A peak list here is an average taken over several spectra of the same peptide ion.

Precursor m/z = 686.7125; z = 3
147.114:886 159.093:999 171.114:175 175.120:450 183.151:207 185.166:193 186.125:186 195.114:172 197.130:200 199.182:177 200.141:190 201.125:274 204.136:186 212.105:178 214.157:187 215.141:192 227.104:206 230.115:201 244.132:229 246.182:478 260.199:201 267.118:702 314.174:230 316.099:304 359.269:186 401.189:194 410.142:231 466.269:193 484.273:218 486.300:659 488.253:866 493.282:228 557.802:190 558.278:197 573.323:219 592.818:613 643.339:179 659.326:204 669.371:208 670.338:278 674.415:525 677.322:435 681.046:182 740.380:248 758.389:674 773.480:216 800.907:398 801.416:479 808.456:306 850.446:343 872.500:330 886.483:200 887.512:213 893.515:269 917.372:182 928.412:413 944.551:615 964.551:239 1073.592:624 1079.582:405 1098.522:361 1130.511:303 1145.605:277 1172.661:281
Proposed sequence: AGWKDTVKVEGNVSEVLVK
Assignment confidence: almost certain
Also possible: nothing close
Formula: C92H152N24O29; Theoretical neutral mass: 2057.1157 Da; Matched intensity: 47%; Bonds covered: 14 of 18; Protein match: Multicopper oxidase CueO (cueO, P36649); Protein positions: 467-485
Interpreted peaks: [(147.114, "y1"), (246.182, "y2"), (359.269, "y3"), (674.415, "y6"), (773.480, "y7"), (944.551, "y9"), (1073.592, "y10"), (1172.661, "y11"), (808.456, "y15++"), (872.500, "y16++"), (558.278, "b5"), (659.326, "b6"), (758.389, "b7"), (886.483, "b8"), (493.282, "b9++"), (557.802, "b10++"), (643.339, "b12++"), (800.907, "b15++"), (850.446, "b16++"), (740.380, "b7-H2O"), (484.273, "b9-H2O++"), (681.046, "prec-NH3+++"), (201.125, "int(TV)"), (244.132, "int(KD)"), (159.093, "imm. W"), (801.416, "b15++ isotope")]

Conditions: Organism of origin: Escherichia coli. Peptides were fragmented with HCD.